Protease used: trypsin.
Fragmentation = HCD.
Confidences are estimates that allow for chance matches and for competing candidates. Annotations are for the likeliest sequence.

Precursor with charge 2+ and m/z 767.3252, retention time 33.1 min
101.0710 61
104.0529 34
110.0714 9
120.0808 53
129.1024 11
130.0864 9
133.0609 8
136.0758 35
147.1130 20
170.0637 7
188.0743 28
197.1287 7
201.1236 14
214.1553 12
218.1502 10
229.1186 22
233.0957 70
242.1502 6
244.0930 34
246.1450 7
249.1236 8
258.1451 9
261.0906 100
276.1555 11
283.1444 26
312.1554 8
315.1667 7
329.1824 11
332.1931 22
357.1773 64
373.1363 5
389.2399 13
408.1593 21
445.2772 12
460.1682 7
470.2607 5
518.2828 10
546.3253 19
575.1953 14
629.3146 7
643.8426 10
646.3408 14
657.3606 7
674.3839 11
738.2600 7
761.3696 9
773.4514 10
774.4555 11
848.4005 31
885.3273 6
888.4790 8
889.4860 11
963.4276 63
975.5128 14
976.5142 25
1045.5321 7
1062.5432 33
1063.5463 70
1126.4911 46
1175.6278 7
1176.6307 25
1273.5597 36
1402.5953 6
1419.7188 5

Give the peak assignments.
147.1130 y1
276.1555 y2
389.2399 y3
518.2828 y4
646.3408 y5
761.3696 y6
848.4005 y7
963.4276 y8
1126.4911 y9
1273.5597 y10
1402.5953 y11
261.0906 b2
408.1593 b3
129.1024 y1-H2O
130.0864 y1-NH3
258.1451 y2-H2O
629.3146 y5-NH3
233.0957 a2
244.0930 int. DQ
373.1363 int. DQE
460.1682 int. SDQE
101.0710 Imm-Q
104.0529 Imm-M
120.0808 Imm-F
136.0758 Imm-Y

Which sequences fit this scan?
* MEFYDSDQEIEK [confident]